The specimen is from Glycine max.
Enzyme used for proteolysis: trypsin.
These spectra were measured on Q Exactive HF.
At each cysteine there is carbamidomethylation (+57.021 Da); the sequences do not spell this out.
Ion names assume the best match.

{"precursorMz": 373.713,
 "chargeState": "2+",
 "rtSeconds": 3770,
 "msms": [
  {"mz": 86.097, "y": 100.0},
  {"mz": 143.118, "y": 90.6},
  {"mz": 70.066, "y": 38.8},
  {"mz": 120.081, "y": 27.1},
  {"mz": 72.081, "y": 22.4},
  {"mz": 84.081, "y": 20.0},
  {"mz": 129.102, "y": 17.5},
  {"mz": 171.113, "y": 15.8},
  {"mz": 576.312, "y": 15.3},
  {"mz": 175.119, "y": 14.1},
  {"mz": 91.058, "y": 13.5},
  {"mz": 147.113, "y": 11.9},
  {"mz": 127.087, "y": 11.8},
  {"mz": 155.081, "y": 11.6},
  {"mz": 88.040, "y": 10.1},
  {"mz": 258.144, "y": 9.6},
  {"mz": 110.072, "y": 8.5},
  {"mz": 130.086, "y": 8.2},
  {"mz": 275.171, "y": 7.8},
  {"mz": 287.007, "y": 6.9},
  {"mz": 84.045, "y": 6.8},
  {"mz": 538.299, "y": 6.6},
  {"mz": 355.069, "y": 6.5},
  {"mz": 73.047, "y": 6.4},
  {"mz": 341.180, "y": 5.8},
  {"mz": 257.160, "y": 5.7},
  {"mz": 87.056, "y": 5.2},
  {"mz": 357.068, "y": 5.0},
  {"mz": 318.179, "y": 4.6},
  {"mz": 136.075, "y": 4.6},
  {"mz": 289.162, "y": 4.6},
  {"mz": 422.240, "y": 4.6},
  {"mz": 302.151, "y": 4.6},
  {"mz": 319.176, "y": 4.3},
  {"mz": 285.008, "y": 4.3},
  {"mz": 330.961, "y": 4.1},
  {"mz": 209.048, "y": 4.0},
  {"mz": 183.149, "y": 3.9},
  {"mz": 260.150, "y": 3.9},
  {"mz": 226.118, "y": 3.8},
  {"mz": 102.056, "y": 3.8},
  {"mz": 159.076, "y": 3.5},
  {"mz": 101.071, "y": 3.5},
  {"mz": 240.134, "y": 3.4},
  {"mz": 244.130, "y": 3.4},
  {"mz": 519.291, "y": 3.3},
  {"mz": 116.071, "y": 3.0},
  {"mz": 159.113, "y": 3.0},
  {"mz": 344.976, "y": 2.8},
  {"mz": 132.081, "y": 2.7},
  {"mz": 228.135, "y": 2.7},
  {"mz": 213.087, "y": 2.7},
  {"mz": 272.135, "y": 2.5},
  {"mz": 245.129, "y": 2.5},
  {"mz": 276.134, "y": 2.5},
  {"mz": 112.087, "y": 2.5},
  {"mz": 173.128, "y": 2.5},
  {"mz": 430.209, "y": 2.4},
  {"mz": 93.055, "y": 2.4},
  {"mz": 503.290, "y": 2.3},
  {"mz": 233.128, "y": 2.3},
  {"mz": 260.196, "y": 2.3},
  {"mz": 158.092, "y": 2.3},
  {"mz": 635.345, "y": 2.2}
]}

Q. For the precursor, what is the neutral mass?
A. 745.411 Da; that is (m/z − 1.00728) times 2.

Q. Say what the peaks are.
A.
m/z 147.11: y1
m/z 275.17: y2
m/z 422.24: y3
m/z 519.29: y4
m/z 260.15: y4(2+)
m/z 576.31: y5
m/z 171.11: b2
m/z 228.14: b3
m/z 129.10: y1-H2O
m/z 130.09: y1-NH3
m/z 257.16: y2-H2O
m/z 258.14: y2-NH3
m/z 143.12: a2
m/z 127.09: int(GP-CO)
m/z 155.08: int(GP)
m/z 245.13: int(PF)
m/z 276.13: int(FQ)
m/z 302.15: int(GPF)
m/z 430.21: int(GPFQ)
m/z 70.07: imm(P)
m/z 84.05: imm(Q-NH3)
m/z 84.08: imm(K-NH3)
m/z 86.10: imm(L/I)
m/z 101.07: imm(Q)
m/z 120.08: imm(F)

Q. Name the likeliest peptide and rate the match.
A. GLGPFQK
Assignment confidence: 95%